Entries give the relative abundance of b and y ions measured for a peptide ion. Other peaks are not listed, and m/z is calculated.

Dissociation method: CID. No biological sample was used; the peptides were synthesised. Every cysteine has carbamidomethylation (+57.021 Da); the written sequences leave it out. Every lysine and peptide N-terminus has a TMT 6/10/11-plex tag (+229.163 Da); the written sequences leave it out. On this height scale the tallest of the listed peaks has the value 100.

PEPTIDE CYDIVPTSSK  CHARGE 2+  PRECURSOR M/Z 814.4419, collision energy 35
376.276[10.0] [y1] 390.201[8.0] [b1] 463.308[3.0] [y2] 550.340[6.0] [y3] 553.264[5.0] [b2] 651.387[3.0] [y4] 668.291[73.0] [b3] 748.440[100.0] [y5]
781.375[45.0] [b4] 847.509[20.0] [y6] 880.444[74.0] [b5] 960.593[49.0] [y7] 1075.620[7.0] [y8] 1078.544[2.0] [b7] 1238.683[7.0] [y9] 1252.608[2.0] [b9]

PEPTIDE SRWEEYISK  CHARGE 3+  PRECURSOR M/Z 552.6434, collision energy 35
188.642[1.0] [y1^2] 237.155[8.0] [b2^2] 288.700[2.0] [y3^2] 317.202[2.0] [b1] 330.195[4.0] [b3^2] 376.276[18.0] [y1] 394.716[39.0] [b4^2] 459.238[77.0] [b5^2]
463.308[100.0] [y2] 473.303[6.0] [b2] 540.769[21.0] [b6^2] 576.392[35.0] [y3] 597.311[17.0] [b7^2] 640.827[12.0] [b8^2] 670.364[2.0] [y8^2] 739.455[36.0] [y4]
788.425[3.0] [b4] 868.498[13.0] [y5] 917.468[5.0] [b5] 997.540[2.0] [y6] 1080.531[7.0] [b6] 1183.620[2.0] [y7] 1193.615[4.0] [b7]

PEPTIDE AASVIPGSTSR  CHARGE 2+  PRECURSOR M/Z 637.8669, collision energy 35
262.151[2.0] [y2] 301.207[21.0] [b1] 302.656[1.0] [y6^2] 363.199[2.0] [y3] 372.244[16.0] [b2] 459.276[21.0] [b3] 507.252[2.0] [y5] 558.345[57.0] [b4]
604.305[71.0] [y6] 671.429[100.0] [b5] 717.389[26.0] [y7] 768.482[2.0] [b6] 816.457[14.0] [y8] 825.503[3.0] [b7] 903.489[35.0] [y9] 912.535[3.0] [b8]
974.527[36.0] [y10] 1013.583[3.0] [b9] 1100.615[7.0] [b10]

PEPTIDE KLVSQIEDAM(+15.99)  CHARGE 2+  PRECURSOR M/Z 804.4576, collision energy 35
507.839[6.7] [b5^2] 564.381[10.0] [b6^2] 587.428[3.3] [b1] 628.903[20.0] [b7^2] 686.416[100.0] [b8^2] 700.512[5.0] [b2] 722.303[63.3] [y6] 886.613[1.7] [b4]
1014.671[3.3] [b5] 1127.755[5.0] [b6] 1256.798[3.3] [b7] 1371.825[1.7] [b8]